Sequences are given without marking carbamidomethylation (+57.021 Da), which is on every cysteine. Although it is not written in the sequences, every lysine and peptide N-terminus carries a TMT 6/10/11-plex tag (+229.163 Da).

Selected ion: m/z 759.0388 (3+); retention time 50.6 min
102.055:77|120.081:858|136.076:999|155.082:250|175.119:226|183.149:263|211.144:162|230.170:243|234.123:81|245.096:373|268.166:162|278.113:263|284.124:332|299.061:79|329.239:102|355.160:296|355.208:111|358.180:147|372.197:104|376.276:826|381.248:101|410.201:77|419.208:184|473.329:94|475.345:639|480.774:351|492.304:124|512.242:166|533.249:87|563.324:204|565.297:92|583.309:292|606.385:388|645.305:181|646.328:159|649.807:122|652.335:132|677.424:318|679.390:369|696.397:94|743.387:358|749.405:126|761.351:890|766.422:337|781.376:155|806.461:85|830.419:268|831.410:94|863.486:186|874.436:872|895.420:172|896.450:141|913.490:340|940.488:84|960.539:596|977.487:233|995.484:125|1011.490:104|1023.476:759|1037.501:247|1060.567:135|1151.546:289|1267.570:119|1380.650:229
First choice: ATEN[Deamidated]DIYNFFSPLNPM[Oxidation]R (0.80) or ATEN[Deamidated]DIYNFFSPLNP[Oxidation]MR (0.10)
The site of the modification is ambiguous.
From protein: Heterogeneous nuclear ribonucleoprotein H2 (Hnrnph2, Q6AY09); Location: 300-316; Species: Rattus norvegicus
Explained peaks (top candidate):
136.076	imm. Y
761.351	b5
874.436	b6
120.081	imm. F
679.390	y6-CH4SO
743.387	y6
913.490	y8-CH4SO
766.422	y7-CH4SO
1151.546	b8
830.419	y7
1037.501	b7
230.170	tag ion
977.487	y8
175.119	y1
419.208	y3
646.328	b4
355.208	y3-CH4SO
372.197	y6++
533.249	y4
102.055	imm. E

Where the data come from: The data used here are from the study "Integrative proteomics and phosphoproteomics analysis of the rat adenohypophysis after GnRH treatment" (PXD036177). Source organism: Rattus norvegicus. Recorded for this sample: material: adenohypophysis; multiplexed conditions: negative control and GnRH (gonadorelin) treated. Digestion was done with trypsin. Which instrument and fragmentation? Q Exactive HF and HCD.